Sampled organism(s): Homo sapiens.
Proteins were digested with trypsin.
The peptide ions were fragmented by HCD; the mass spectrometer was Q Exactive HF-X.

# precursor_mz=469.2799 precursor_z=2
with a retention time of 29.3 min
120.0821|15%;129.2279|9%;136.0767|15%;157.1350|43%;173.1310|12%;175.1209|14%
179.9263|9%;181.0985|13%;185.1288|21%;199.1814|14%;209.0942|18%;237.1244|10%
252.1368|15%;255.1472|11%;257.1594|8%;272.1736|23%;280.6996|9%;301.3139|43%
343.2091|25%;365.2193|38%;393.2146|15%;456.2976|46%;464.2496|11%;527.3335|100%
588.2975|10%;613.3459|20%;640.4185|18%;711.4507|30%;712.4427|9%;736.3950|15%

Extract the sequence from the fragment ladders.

The precursor sits at m/z 469.2799 with charge 2+, so the neutral mass is 936.545 Da.

y series, read from the C-terminus, starting from water plus a proton (19.018):
y1 175.1209: +156.1031 = R
y2 272.1736: +97.0527 = P
y3 343.2091: +71.0355 = A
y4 456.2976: +113.0885 = L/I
y5 527.3335: +71.0359 = A
y6 640.4185: +113.0850 = L/I
y7 711.4507: +71.0322 = A
Remaining mass between the last y ion and MH+: 226.10 = tentatively E + P, order unknown

The steps fix [226.10 Da]ALALAPR, where a mass stands for residues that they leave open. L is written for L/I.

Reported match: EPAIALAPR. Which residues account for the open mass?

226.10 = EP (calculated 226.095)
Calculated mass 936.539 Da; observed 936.545 Da.

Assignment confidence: near certain
Matched peaks:
| m/z | ion |
|---|---|
| 527.3335 | y5+ |
| 456.2976 | y4+ |
| 157.1350 | internal AI-CO |
| 711.4507 | y7+ |
| 343.2091 | y3+ |
| 272.1736 | y2+ |
| 185.1288 | internal AI |
| 640.4185 | y6+ |
| 209.0942 | b2-H2O+ |
| 393.2146 | b4-H2O+ |
| 175.1209 | y1+ |
| 464.2496 | b5-H2O+ |
| 255.1472 | y2-NH3+ |